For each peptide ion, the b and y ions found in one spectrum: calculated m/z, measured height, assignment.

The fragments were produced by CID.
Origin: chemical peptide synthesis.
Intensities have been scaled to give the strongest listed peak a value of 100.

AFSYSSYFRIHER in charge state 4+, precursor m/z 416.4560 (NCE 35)
152.584 1 y_2++
175.119 4 y_1+
185.440 1 y_4+++
219.113 56 b_2+
221.114 2 y_3++
237.473 1 y_5+++
277.656 1 y_4++
286.496 2 y_6+++
304.162 5 y_2+
306.145 4 b_3+
355.706 3 y_5++
398.872 26 y_9+++
441.220 3 y_3+
453.888 28 b_11+++
469.208 1 b_4+
510.772 22 y_7++
554.288 24 y_8++
554.305 24 y_4+
555.256 4 b_9++
556.240 1 b_5+
597.804 100 y_9++
643.272 1 b_6+
679.336 8 y_10++
680.328 2 b_11++
710.406 1 y_5+
722.852 2 y_11++
744.849 1 b_12++
796.386 1 y_12++
806.336 1 b_7+
857.474 1 y_6+
1020.537 1 y_7+

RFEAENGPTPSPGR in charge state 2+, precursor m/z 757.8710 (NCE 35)
232.140 1 y_2+
304.177 11 b_2+
329.193 23 y_3+
356.193 9 y_7++
416.225 20 y_4+
433.219 45 b_3+
451.212 2 b_8++
504.257 10 b_4+
513.278 57 y_5+
550.262 1 b_10++
606.286 6 y_12++
614.326 11 y_6+
633.299 81 b_5+
642.304 19 b_12++
670.815 5 b_13++
679.820 10 y_13++
711.378 39 y_7+
747.342 27 b_6+
768.400 39 y_8+
804.363 27 b_7+
882.443 93 y_9+
901.416 4 b_8+
1002.464 73 b_9+
1011.485 17 y_10+
1082.522 100 y_11+
1099.517 2 b_10+
1186.549 52 b_11+
1211.565 21 y_12+
1283.601 2 b_12+
1340.623 25 b_13+
1358.634 66 y_13+

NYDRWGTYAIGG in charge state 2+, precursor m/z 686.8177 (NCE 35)
246.145 4 y_3+
278.114 2 b_2+
317.182 4 y_4+
393.140 1 b_3+
447.199 1 b_7++
480.245 3 y_5+
528.730 5 b_8++
548.265 1 y_10++
549.242 5 b_4+
564.249 91 b_9++
581.293 2 y_6+
620.791 100 b_10++
629.796 1 y_11++
638.314 3 y_7+
649.302 29 b_11++
735.321 5 b_5+
792.342 3 b_6+
824.394 3 y_8+
893.390 6 b_7+
980.495 1 y_9+
1056.453 12 b_8+
1095.522 4 y_10+
1127.490 38 b_9+
1240.575 1 b_10+

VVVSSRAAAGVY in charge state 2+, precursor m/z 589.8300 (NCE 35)
182.081 4 y_1+
199.144 2 b_2+
281.150 2 y_2+
298.213 1 b_3+
338.171 6 y_3+
350.211 1 b_7++
385.245 1 b_4+
409.208 10 y_4+
421.248 1 b_9++
441.227 2 y_9++
449.759 29 b_10++
472.277 1 b_5+
480.245 2 y_5+
490.762 9 y_10++
499.293 100 b_11++
540.296 1 y_11++
551.282 1 y_6+
628.378 3 b_6+
699.415 3 b_7+
707.383 1 y_7+
770.452 23 b_8+
794.416 2 y_8+
841.489 25 b_9+
881.448 6 y_9+
898.510 25 b_10+
980.516 10 y_10+
997.579 15 b_11+
1079.584 1 y_11+

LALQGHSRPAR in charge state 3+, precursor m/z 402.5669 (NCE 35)
172.108 1 y_3++
175.119 1 y_1+
185.128 10 b_2+
246.156 1 y_2+
250.159 1 y_4++
293.675 1 y_5++
298.213 2 b_3+
343.209 1 y_3+
354.195 1 b_7++
362.204 1 y_6++
390.715 21 y_7++
426.271 1 b_4+
432.246 2 b_8++
454.744 26 y_8++
483.293 1 b_5+
511.286 100 y_9++
516.291 1 b_10++
546.805 33 y_10++
586.342 1 y_5+
620.352 1 b_6+
707.383 1 b_7+
863.485 1 b_8+

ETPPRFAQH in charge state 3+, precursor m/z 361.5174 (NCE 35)
156.077 2 y_1+
178.090 1 y_3++
231.098 1 b_2+
251.624 1 y_4++
291.156 1 b_5++
328.150 1 b_3+
329.675 29 y_5++
355.172 3 y_3+
364.690 1 b_6++
378.201 77 y_6++
400.208 1 b_7++
426.727 100 y_7++
464.238 1 b_8++
477.251 1 y_8++
502.241 3 y_4+
658.342 1 y_5+
728.373 1 b_6+
755.395 1 y_6+
799.410 1 b_7+

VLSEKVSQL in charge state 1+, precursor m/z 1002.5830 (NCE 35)
300.192 1 b_3+
347.193 1 y_3+
429.234 8 b_4+
446.261 1 y_4+
557.329 26 b_5+
574.356 12 y_5+
656.398 100 b_6+
703.398 6 y_6+
743.430 34 b_7+
790.430 20 y_7+
871.488 81 b_8+
903.515 2 y_8+

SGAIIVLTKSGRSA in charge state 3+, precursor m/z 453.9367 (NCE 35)
145.061 5 b_2+
167.098 1 y_3++
177.087 1 y_2+
216.098 13 b_3+
239.124 1 y_5++
303.172 1 y_6++
329.182 10 b_4+
333.188 1 y_3+
353.696 4 y_7++
390.210 3 y_4+
410.238 11 y_8++
442.266 19 b_5+
442.284 19 b_9++
459.772 5 y_9++
477.242 14 y_5+
485.800 1 b_10++
514.311 5 b_11++
516.314 100 y_10++
541.334 5 b_6+
572.856 47 y_11++
592.362 3 b_12++
605.337 1 y_6+
608.375 58 y_12++
636.885 19 y_13++
654.419 2 b_7+
706.384 2 y_7+
755.466 1 b_8+
819.468 1 y_8+
883.561 1 b_9+
918.537 1 y_9+
970.593 1 b_10+

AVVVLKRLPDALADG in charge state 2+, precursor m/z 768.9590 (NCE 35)
262.103 1 y_3+
270.181 9 b_3+
369.250 11 b_4+
375.187 1 y_4+
440.311 3 b_8++
446.225 2 y_5+
464.248 1 y_9++
482.334 8 b_5+
528.296 1 y_10++
546.350 10 b_10++
561.251 1 y_6+
581.869 4 b_11++
584.838 2 y_11++
610.429 2 b_6+
634.372 5 y_12++
638.411 11 b_12++
658.304 13 y_7+
673.930 13 b_13++
683.906 10 y_13++
731.443 100 b_14++
879.614 23 b_8+
927.489 18 y_9+
976.667 2 b_9+
1055.584 15 y_10+
1091.693 13 b_10+
1162.731 3 b_11+
1168.668 10 y_11+
1267.737 4 y_12+
1275.815 1 b_12+
1346.852 1 b_13+
1366.805 1 y_13+